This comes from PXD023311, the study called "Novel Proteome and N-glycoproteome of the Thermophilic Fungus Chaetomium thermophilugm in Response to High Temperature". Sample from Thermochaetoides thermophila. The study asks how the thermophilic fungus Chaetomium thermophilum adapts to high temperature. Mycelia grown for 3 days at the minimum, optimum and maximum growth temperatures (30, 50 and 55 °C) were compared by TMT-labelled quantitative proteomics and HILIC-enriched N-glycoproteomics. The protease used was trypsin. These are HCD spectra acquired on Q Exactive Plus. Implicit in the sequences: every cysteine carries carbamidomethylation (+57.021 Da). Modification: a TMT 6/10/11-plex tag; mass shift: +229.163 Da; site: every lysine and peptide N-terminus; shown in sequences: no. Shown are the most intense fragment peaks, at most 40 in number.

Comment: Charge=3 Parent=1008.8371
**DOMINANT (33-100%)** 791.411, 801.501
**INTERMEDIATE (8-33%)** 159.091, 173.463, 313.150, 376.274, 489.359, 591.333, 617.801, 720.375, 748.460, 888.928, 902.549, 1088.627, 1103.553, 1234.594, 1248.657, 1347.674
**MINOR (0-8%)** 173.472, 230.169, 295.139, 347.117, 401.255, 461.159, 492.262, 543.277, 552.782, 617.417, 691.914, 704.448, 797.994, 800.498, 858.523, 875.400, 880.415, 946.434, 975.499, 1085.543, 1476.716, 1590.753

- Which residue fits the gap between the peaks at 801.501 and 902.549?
  The distance between the peaks is 101.048, which fits the residue mass of threonine (T), 101.048.

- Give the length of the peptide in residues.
  It has 21 residues.

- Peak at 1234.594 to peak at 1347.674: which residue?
  Delta = 113.080; match: leucine or isoleucine (L/I) (residue mass 113.084).

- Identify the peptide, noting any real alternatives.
  DFVEAPSQMLENWCWTPSQLK - confident, 99%

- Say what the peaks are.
  159.091	imm(W)
230.169	intact tag
295.139	int. PSQ-H2O
313.150	int. PSQ
347.117	int. WC
376.274	y1
401.255	y5^2
461.159	int. NWC
489.359	y2
492.262	b2
591.333	b3
617.417	y3
704.448	y4
720.375	b4
791.411	b5
801.501	y5
902.549	y6
975.499	b7
1085.543	b8-H2O
1088.627	y7
1103.553	b8
1234.594	b9
1248.657	y8
1347.674	b10
1476.716	b11
1590.753	b12

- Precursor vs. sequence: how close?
  The calculated m/z equals 1008.8382; accordingly, the error equals -1.1 ppm.